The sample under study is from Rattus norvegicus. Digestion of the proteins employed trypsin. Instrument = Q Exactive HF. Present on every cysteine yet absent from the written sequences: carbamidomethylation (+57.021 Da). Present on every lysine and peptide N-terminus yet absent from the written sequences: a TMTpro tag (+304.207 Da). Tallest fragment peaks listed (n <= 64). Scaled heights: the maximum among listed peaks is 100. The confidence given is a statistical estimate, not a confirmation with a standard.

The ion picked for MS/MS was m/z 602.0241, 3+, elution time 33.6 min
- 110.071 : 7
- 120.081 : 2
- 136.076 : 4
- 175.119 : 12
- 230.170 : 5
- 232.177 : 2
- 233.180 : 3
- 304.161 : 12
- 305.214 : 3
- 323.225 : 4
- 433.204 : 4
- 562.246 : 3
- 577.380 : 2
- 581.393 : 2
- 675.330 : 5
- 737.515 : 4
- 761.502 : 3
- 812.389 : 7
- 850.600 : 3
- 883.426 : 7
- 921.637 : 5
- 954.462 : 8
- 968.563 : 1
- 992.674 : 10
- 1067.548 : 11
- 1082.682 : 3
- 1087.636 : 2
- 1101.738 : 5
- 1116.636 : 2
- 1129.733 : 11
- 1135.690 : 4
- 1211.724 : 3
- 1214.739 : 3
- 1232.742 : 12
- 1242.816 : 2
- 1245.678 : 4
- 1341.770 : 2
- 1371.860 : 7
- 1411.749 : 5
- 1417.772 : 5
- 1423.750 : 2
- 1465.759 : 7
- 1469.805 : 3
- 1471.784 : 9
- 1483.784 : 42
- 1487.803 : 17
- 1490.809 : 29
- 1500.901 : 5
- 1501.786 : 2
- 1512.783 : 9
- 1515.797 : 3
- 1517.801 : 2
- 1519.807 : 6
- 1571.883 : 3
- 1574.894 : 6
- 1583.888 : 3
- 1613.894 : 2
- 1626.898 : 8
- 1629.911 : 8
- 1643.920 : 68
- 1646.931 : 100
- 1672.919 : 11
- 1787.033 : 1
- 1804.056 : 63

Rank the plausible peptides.
KLAAHLEEER [99%]

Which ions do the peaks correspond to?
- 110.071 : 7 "imm H"
- 120.081 : 2 "n/a"
- 136.076 : 4 "n/a"
- 175.119 : 12 "y1"
- 230.170 : 5 "n/a"
- 232.177 : 2 "n/a"
- 233.180 : 3 "n/a"
- 304.161 : 12 "y2"
- 305.214 : 3 "intact tag"
- 323.225 : 4 "n/a"
- 433.204 : 4 "y3"
- 562.246 : 3 "y4"
- 577.380 : 2 "n/a"
- 581.393 : 2 "n/a"
- 675.330 : 5 "y5"
- 737.515 : 4 "b1"
- 761.502 : 3 "n/a"
- 812.389 : 7 "y6"
- 850.600 : 3 "b2"
- 883.426 : 7 "y7"
- 921.637 : 5 "b3"
- 954.462 : 8 "y8"
- 968.563 : 1 "n/a"
- 992.674 : 10 "b4"
- 1067.548 : 11 "y9"
- 1082.682 : 3 "n/a"
- 1087.636 : 2 "n/a"
- 1101.738 : 5 "a5"
- 1116.636 : 2 "n/a"
- 1129.733 : 11 "b5"
- 1135.690 : 4 "n/a"
- 1211.724 : 3 "n/a"
- 1214.739 : 3 "n/a"
- 1232.742 : 12 "n/a"
- 1242.816 : 2 "b6"
- 1245.678 : 4 "n/a"
- 1341.770 : 2 "n/a"
- 1371.860 : 7 "b7"
- 1411.749 : 5 "n/a"
- 1417.772 : 5 "n/a"
- 1423.750 : 2 "n/a"
- 1465.759 : 7 "n/a"
- 1469.805 : 3 "n/a"
- 1471.784 : 9 "n/a"
- 1483.784 : 42 "n/a"
- 1487.803 : 17 "n/a"
- 1490.809 : 29 "n/a"
- 1500.901 : 5 "b8"
- 1501.786 : 2 "n/a"
- 1512.783 : 9 "n/a"
- 1515.797 : 3 "n/a"
- 1517.801 : 2 "n/a"
- 1519.807 : 6 "n/a"
- 1571.883 : 3 "n/a"
- 1574.894 : 6 "n/a"
- 1583.888 : 3 "n/a"
- 1613.894 : 2 "n/a"
- 1626.898 : 8 "n/a"
- 1629.911 : 8 "n/a"
- 1643.920 : 68 "n/a"
- 1646.931 : 100 "n/a"
- 1672.919 : 11 "n/a"
- 1787.033 : 1 "n/a"
- 1804.056 : 63 "precursor"

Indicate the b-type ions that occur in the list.
b1, b2, b3, b4, b5, b6, b7 and b8.

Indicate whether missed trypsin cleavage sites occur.
The count is 1, after K1.